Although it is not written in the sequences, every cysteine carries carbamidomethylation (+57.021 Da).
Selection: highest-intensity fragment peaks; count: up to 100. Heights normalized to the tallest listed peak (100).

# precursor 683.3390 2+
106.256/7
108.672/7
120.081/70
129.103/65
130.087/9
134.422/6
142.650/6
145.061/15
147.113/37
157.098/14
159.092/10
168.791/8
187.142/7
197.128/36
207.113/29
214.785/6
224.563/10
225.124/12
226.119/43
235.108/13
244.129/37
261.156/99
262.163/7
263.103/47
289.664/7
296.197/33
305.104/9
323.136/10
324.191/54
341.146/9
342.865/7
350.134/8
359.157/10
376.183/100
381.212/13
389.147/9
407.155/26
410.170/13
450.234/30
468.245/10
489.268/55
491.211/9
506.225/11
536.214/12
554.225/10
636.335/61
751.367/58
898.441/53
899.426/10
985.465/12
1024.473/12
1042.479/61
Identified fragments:
m/z 376.183: y3
m/z 261.156: y2
m/z 120.081: Imm-F
m/z 129.103: y1-H2O
m/z 636.335: y5
m/z 1042.479: y9
m/z 751.367: y6
m/z 489.268: y4
m/z 324.191: b3
m/z 898.441: y7
m/z 263.103: int(FD)
m/z 147.113: y1
m/z 244.129: y2-NH3
m/z 197.128: a2
m/z 296.197: a3
m/z 450.234: b5-H2O
m/z 207.113: b2-H2O
m/z 407.155: int(GSFD)
m/z 145.061: int(GS)
m/z 157.098: int(VG)
m/z 410.170: int(FDF)
m/z 235.108: int(SF)
m/z 381.212: b4
m/z 985.465: y8
m/z 1024.473: y9-H2O
m/z 225.124: b2
m/z 468.245: b5
m/z 359.157: y3-NH3
m/z 130.087: y1-NH3
m/z 491.211: int(DFID)
m/z 350.134: int(SFD)
Match: (pyro)-QLVGSFDFIDNK, probability 99%
Formula: C63H92N14O20 | Calculated monoisotopic mass: 1364.6612 Da | Precursor mass error: +1.6 ppm | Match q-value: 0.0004 | Source protein: Probable endonuclease LCL3 (SMACR_05033, A0A8S9A2R0) | Species: Sordaria macrospora | Precursor neutral mass: 1364.663 Da | Residues whose order the peaks leave open: Q1-L2

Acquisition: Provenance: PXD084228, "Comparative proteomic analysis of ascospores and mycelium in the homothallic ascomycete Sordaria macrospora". The sample under study is from Sordaria macrospora. Recorded for this sample: genotype: wild type; medium: SWG medium. Peptides were generated by digestion with trypsin. Fragmentation by HCD; spectra measured on Q Exactive HF.